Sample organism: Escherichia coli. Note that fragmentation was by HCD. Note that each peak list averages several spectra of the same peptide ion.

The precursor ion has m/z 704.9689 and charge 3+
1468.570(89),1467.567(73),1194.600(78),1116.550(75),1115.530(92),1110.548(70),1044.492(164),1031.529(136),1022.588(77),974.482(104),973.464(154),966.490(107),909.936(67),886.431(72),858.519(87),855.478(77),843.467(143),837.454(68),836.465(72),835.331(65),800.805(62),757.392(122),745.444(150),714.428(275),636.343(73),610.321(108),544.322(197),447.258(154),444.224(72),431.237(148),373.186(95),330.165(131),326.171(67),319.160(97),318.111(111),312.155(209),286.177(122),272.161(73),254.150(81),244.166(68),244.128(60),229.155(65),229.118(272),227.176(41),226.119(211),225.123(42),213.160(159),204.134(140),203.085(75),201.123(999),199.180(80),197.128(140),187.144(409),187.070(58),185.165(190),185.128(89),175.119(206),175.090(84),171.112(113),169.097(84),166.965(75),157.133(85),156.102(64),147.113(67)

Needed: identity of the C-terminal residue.
K, lysine.

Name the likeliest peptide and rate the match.
- DITLAM[+15.9949]DC[+119.0041]AASEFYKDGK	0.99

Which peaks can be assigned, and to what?
y(1)+ = 147.11, a(2)+ = 201.12, y(2)+ = 204.13, b(2)+ = 229.12, int TLA = 286.18, b(3)-H2O+ = 312.16, y(3)+ = 319.16, b(3)+ = 330.17, y(4)+ = 447.26, y(5)+ = 610.32, y(6)+ = 757.39, y(7)+ = 886.43, y(8)+ = 973.46, y(8)+ 13C = 974.48, y(9)+ = 1044.49, y(10)+ = 1115.53, y(10)+ 13C = 1116.55

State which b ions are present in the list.
b2 and b3.

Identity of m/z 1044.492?
That peak, m/z 1044.492, is y(9)+: the last 9 residues (ASEFYKDGK), charge 1+.

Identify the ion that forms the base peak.
Peak m/z 201.123 -> a(2)+: the first 2 residues (DI), charge 1+, minus CO.

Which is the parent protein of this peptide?
Enolase (eno, P0A6P9), residues 240 to 257.